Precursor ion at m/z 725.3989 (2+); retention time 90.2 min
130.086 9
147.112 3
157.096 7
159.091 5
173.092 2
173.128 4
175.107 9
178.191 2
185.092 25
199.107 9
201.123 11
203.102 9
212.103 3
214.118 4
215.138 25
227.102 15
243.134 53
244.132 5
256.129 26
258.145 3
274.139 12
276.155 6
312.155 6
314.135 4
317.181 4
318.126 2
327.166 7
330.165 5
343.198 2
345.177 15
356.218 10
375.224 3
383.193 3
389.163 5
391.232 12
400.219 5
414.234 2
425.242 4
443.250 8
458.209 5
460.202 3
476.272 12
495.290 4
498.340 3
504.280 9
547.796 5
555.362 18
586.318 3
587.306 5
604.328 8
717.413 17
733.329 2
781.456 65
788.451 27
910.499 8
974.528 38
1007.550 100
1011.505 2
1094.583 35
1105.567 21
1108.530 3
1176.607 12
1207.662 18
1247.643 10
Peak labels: 498.340 y4, 555.362 y5, 781.456 y7, 391.232 y7^2+, 910.499 y8, 1007.550 y9, 504.280 y9^2+, 1094.583 y10, 547.796 y10^2+, 1207.662 y11, 243.134 b2, 356.218 b3, 443.250 b4, 425.242 b4-18, 215.138 a2, 157.096 int. SP-28, 173.128 int. LS-28, 185.092 int. SP, 199.107 int. PE-28, 201.123 int. LS, 227.102 int. PE, 312.155 int. ELS-18, 314.135 int. SPE, 330.165 int. ELS
Matches:
1. LELSPEPEGPLLR, probability 99%
Molecular formula: C65H108N16O21 | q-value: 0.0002 | Protein match: Membrane frizzled-related protein (MFRP, Q9BY79) | Taxon: Homo sapiens | Measured neutral mass: 1448.783 Da | Stretches of unproven order: L1-E2, P7-E8, P10-R13

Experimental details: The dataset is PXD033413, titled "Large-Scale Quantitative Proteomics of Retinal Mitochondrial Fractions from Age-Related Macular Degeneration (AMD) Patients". Species: Homo sapiens. The sample: material: retinal pigment epithelium, organelle-enriched fraction; clinical group: early AMD (Minnesota Grading System stage 2). The protease used was trypsin. The instrument used was Orbitrap Fusion Lumos.